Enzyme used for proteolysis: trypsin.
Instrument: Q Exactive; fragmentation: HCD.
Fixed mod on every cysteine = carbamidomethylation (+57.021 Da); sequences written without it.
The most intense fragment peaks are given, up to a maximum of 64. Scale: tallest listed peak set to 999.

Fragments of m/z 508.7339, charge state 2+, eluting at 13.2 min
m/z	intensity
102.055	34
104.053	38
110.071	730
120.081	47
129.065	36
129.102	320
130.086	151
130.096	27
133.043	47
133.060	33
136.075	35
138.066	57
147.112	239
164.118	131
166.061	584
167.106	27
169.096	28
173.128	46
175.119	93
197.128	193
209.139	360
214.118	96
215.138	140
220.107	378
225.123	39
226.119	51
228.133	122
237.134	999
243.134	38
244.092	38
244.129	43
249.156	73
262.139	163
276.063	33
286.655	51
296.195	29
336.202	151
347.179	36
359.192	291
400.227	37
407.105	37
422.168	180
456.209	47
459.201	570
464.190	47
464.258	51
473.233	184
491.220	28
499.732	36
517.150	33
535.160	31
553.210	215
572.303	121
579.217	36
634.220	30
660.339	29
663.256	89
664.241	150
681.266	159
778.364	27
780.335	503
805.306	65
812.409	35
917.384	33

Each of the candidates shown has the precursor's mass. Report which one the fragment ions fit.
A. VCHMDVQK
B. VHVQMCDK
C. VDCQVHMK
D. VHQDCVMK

B; VHVQMCDK.

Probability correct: 99%
What each peak is: 147.112 is y1 +K, 262.139 is y2 +D, 422.168 is y3 +C, 553.210 is y4 +M, 681.266 is y5 +Q, 780.335 is y6 +V, 459.201 is y7^2 +H, 237.134 is b2 +VH, 336.202 is b3 +V, 464.258 is b4 +Q, 129.102 is y1-18, 130.086 is y1-17, 244.129 is y2-18, 663.256 is y5-18, 664.241 is y5-17, 209.139 is a2, 499.732 is prec-18^2, 228.133 is int VQ, 276.063 is int CD, 407.105 is int MCD, 535.160 is int QMCD, 104.053 is M immonium, 110.071 is H immonium, 133.043 is C(cam) immonium